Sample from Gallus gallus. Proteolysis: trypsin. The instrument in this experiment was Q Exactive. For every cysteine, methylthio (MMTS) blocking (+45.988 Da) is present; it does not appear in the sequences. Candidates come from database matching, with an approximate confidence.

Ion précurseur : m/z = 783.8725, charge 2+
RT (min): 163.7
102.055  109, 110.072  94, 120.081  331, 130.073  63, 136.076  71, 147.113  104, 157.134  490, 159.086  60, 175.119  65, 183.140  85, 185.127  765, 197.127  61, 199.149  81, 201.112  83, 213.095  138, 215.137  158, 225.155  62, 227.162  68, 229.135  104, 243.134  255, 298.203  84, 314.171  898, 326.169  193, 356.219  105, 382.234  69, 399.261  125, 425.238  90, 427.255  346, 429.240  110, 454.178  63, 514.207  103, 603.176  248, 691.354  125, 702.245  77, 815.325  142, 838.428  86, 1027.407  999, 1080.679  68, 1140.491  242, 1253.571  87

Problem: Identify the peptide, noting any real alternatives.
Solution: ALEILPDLVCCSAK, probability 0.99

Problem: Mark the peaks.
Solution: 102.055 is immonium E, 147.113 is y1, 157.134 is a2, 185.127 is b2, 215.137 is internal LE-CO, 243.134 is internal LE, 314.171 is b3, 326.169 is internal LPD, 356.219 is internal LEI, 399.261 is a4, 425.238 is internal PDLV, 427.255 is b4, 454.178 is y4, 514.207 is y9^2, 603.176 is y5, 702.245 is y6, 815.325 is y7, 1027.407 is y9, 1140.491 is y10, 1253.571 is y11

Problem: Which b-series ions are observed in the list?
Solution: b2, b3 and b4.